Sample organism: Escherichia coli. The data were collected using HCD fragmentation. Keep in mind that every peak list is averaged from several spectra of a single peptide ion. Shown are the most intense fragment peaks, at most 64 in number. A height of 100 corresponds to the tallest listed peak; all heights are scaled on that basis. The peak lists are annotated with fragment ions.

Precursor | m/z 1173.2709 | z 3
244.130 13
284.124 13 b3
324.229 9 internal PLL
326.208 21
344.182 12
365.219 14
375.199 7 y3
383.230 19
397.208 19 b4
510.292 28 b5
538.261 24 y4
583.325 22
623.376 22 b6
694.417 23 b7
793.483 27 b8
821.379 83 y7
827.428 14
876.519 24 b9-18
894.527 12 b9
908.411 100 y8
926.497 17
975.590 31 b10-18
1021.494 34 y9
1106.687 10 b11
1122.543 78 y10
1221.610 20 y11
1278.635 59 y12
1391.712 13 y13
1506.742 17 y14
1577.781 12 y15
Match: DAPLLIAVTVLTSMEASDLADLGVTLSPADYAER (confidence 0.99)
Modifications: none
Chemical formula: C154H253N37O54S
Calculated monoisotopic mass: 3516.7909 Da
Intensity explained: 83%
Residues whose order the peaks leave open: D1-P3, V10-L11, T12-L19, P28-D30, A32-R34